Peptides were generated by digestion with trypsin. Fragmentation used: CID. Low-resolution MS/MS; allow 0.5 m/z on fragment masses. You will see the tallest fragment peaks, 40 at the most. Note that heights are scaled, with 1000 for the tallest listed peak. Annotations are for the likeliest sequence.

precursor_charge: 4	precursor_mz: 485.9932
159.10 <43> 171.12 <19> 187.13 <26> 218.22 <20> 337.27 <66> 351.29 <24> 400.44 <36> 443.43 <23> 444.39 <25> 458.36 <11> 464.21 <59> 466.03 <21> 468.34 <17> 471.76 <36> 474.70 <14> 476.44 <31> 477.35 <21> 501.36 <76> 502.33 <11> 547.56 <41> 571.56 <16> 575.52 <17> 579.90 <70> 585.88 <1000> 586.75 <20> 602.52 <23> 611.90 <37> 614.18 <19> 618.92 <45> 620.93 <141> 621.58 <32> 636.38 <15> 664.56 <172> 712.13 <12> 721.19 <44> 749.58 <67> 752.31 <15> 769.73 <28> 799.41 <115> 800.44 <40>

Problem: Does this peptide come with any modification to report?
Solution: Nope.

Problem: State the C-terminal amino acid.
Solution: Lysine, symbol K.

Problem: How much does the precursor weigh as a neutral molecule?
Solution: Multiplying (m/z − 1.00728) by 4 gives a neutral mass of 1939.944 Da.

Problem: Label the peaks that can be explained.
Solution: y(15)+++ 585.88; b(11)++ 664.56; y(11)++ 620.93; y(5) 501.36; b(13)++ 749.58; b(12)++ 721.19; b(2) 187.13; y(4) 444.39; b(6)++ 351.29; b(5) 602.52; y(2) 218.22; y(5) isotope 502.33

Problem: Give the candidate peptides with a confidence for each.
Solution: SVDHYVFVHNEIGPEAK, 99%